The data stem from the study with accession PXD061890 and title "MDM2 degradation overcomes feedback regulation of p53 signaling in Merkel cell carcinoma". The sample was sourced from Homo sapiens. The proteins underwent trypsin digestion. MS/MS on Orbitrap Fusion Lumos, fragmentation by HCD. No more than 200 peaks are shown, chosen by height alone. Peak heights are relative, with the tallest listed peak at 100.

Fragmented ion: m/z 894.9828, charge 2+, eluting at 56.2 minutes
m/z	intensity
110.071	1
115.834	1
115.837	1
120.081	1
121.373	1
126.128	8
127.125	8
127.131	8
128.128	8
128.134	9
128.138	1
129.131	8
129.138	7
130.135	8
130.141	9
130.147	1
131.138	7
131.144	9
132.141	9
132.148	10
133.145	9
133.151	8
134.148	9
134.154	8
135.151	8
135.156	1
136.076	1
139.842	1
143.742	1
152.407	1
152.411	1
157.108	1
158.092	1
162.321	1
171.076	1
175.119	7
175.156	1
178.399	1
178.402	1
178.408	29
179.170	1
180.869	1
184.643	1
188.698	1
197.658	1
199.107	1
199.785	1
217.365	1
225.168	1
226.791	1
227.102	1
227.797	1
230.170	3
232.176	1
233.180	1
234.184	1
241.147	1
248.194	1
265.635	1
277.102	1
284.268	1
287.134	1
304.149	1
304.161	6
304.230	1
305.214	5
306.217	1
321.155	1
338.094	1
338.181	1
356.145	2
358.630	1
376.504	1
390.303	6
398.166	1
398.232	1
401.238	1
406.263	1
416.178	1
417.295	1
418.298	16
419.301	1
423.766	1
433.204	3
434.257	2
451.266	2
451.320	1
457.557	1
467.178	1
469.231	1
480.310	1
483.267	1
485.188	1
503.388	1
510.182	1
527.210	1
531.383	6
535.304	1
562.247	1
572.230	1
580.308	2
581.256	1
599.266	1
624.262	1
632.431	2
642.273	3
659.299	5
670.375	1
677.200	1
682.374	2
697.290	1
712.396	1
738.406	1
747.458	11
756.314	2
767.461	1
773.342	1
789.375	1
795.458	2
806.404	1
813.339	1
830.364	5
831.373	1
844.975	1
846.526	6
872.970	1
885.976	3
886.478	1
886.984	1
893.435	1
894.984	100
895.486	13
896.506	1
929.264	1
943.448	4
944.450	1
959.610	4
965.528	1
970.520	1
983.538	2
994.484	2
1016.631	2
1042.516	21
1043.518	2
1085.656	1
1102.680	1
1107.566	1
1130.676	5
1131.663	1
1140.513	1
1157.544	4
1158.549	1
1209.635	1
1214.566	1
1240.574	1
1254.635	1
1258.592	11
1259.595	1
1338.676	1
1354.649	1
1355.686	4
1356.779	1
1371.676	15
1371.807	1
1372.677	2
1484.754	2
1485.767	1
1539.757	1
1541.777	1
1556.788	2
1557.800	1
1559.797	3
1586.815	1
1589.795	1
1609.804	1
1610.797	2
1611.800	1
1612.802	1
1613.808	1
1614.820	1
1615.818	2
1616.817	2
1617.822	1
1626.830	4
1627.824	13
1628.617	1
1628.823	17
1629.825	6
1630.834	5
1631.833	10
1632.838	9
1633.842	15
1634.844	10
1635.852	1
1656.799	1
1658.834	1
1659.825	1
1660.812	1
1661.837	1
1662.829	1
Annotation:
894.984  precursor^2+
1042.516  y9
418.298  b1
1371.676  y12
895.486  precursor^2+ M+1
747.458  b4
1258.592  y11
132.148  reporter
132.141  reporter
130.141  reporter
128.134  reporter
133.145  reporter
134.148  reporter
131.144  reporter
135.151  reporter
126.128  reporter
133.151  reporter
127.125  reporter
130.135  reporter
128.128  reporter
127.131  reporter
129.131  reporter
134.154  reporter
129.138  reporter
131.138  reporter
175.119  y1
846.526  b5
390.303  a1
304.161  y2
531.383  b2
830.364  y7
659.299  y5
1130.676  b8
305.214  intact tag
959.610  b6
1157.544  y10
943.448  y8
642.273  y5-NH3
433.204  y3
885.976  precursor-H2O^2+
356.145  int(PEE)
1016.631  b7
1372.677  y12 M+1
756.314  y6-NH3
632.431  b3
1043.518  y9 M+1
773.342  y6
886.478  precursor-H2O^2+ M+1
227.102  int(PE)
1259.595  y11 M+1
1102.680  a8
398.166  int(GNPE)
485.188  int(PEEE)
158.092  y1-NH3
1140.513  y10-NH3
1356.779  b10
813.339  y7-NH3
199.107  int(PE-CO)
419.301  b1 M+1
1354.649  y12-NH3
287.134  y2-NH3
503.388  a2
831.373  y7 M+1
157.108  y1-H2O
1158.549  y10 M+1
416.178  y3-NH3
944.450  y8 M+1
1240.574  y11-H2O
886.984  precursor-H2O^2+ M+2
562.247  y4
128.138  reporter
306.217  intact tag M+1
135.156  reporter
130.147  reporter
Possible identities: {"(+304.21)-IITDVIGNPEEER": 0.90}
Elemental formula: C71[13C]7H130N18[15N]2O27
Precursor mass error: -4.4 ppm
Share of listed intensity explained: 68%
Bonds covered: 12 of 12
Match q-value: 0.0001
Protein match: SWI/SNF-related matrix-associated actin-dependent regulator of chromatin subfamily D member 2 (SMARCD2, Q92925)
Measured neutral mass: 1787.951 Da